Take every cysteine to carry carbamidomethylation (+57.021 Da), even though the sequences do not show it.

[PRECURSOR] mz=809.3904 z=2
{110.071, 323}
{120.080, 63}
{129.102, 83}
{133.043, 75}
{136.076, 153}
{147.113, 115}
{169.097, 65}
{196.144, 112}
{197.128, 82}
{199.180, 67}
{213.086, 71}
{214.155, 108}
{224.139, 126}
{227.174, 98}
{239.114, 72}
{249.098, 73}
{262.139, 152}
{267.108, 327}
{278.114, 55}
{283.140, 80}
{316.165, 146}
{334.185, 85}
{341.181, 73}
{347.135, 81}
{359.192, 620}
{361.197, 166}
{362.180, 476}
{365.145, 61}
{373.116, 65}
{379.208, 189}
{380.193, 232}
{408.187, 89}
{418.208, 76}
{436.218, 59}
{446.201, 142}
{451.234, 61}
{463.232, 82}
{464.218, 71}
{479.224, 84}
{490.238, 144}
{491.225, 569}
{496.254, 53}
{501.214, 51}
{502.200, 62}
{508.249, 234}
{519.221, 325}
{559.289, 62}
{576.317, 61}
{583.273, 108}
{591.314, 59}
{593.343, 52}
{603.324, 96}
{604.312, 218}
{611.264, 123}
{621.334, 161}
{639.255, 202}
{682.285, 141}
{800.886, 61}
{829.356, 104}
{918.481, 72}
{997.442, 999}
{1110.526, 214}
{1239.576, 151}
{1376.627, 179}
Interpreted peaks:
147.113,y1 +K
262.139,y2 +D
359.192,y3 +P
519.221,y4 +C
682.285,y5 +Y
829.356,y6 +F
997.442,y8 +PA
1110.526,y9 +I
1239.576,y10 +E
1376.627,y11 +H
379.208,b3 +QLH
508.249,b4 +E
621.334,b5 +I
129.102,y1-H2O
341.181,y3-H2O
501.214,y4-H2O
502.200,y4-NH3
224.139,b2-H2O
361.197,b3-H2O
362.180,b3-NH3
490.238,b4-H2O
491.225,b4-NH3
603.324,b5-H2O
604.312,b5-NH3
918.481,b8-H2O
214.155,a2
593.343,a5
169.097,int. PA
213.086,int. PD
239.114,int. HE-CO
249.098,int. HE-H2O
267.108,int. HE
316.165,int. PAF
373.116,int. CPD
380.193,int. LHE
479.224,int. PAFY
639.255,int. PAFYC
110.071,Imm-H
120.080,Imm-F
133.043,Imm-C(cam)
136.076,Imm-Y
Suggested sequence: QLHEIPAFYCPDK
P(correct): 99%
Chemical formula: C74H108N18O21S
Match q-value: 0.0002
Precursor neutral mass: 1616.766 Da
Order taken from the database: Q1-L2, P6-A7

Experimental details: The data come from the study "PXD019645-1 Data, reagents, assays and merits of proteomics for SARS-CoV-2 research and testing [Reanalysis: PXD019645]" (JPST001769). Protease for the digest: trypsin. The instrument used was Orbitrap Fusion Lumos.